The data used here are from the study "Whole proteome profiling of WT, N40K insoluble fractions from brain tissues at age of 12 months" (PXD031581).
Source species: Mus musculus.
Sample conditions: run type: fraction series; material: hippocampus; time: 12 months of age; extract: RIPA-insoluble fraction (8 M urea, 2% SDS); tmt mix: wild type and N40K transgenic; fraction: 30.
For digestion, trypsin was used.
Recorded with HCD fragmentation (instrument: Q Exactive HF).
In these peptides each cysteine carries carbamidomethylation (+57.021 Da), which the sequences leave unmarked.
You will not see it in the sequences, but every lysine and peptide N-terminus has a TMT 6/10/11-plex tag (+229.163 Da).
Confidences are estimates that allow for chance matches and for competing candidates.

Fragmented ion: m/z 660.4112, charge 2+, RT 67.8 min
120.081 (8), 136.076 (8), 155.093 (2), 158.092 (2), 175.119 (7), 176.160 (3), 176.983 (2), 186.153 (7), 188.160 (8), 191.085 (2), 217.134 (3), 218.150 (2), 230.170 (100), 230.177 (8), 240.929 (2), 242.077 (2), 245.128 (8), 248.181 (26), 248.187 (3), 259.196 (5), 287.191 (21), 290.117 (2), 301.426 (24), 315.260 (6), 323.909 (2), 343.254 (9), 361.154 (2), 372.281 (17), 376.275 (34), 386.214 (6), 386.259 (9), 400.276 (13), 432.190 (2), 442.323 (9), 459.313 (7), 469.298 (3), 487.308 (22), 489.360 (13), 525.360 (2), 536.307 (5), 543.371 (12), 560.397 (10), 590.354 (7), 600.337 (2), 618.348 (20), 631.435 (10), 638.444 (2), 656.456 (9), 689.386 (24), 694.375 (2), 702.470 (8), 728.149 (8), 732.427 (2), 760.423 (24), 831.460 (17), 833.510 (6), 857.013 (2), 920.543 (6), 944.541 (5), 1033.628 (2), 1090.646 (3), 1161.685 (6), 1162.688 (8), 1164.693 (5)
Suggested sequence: GLSMAAALK
Confidence: 99%
Alternative assignments: none
Formula: C53[13C]8H108N12[15N]2O15S
Theoretical neutral mass: 1318.8048 Da
Error: +2.3 ppm
Intensity explained: 64%
Bonds covered: 8 of 8
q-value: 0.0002
Annotated peaks:
230.170 → whole tag
259.196 → a1+
287.191 → b1+
290.117 → int(SMA)
361.154 → int(SMAA)
372.281 → a2+
376.275 → y1+
400.276 → b2+
459.313 → a3+
469.298 → b3-H2O+
487.308 → b3+
489.360 → y2+
543.371 → y3-NH3+
560.397 → y3+
590.354 → a4+
600.337 → b4-H2O+
618.348 → b4+
631.435 → y4+
689.386 → b5+
702.470 → y5+
732.427 → a6+
760.423 → b6+
831.460 → b7+
833.510 → y6+
920.543 → y7+
944.541 → b8+
1033.628 → y8+